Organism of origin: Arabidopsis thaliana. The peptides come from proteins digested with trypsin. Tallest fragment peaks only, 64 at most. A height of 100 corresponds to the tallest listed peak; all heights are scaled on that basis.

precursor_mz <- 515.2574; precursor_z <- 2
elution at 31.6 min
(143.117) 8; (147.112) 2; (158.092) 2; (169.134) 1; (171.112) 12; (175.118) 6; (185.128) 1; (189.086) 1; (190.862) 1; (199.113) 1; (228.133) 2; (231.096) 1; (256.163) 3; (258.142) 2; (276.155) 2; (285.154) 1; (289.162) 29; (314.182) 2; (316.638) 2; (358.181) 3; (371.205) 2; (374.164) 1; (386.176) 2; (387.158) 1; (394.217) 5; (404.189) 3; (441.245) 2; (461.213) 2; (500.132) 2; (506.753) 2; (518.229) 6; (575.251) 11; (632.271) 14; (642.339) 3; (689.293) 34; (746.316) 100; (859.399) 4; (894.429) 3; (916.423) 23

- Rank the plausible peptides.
  1. IGIGGGGGGN(+0.98)GGR (prob. 99%)

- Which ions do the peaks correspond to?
  * 143.117 = a2
* 158.092 = y1-NH3
* 171.112 = b2
* 175.118 = y1
* 228.133 = int(GIG)
* 285.154 = int(GIGG)
* 289.162 = y3
* 316.638 = y8^2
* 386.176 = y4-H2O
* 387.158 = y4-NH3
* 404.189 = y4
* 461.213 = y5
* 518.229 = y6
* 575.251 = y7
* 632.271 = y8
* 689.293 = y9
* 746.316 = y10
* 859.399 = y11
* 916.423 = y12

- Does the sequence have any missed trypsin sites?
  Missed cleavages: none.

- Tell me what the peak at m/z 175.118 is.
  The peak at m/z 175.118 comes from y1, that is, the last residue (R), charge 1+.

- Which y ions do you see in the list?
  y1, y3, y4, y5, y6, y7, y8, y9, y10, y11 and y12.

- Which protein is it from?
  Flowering time control protein FCA (C24_LOCUS18204, A0A5S9XUY3), residues 94 to 106 (other genes whose proteins hold it: 1).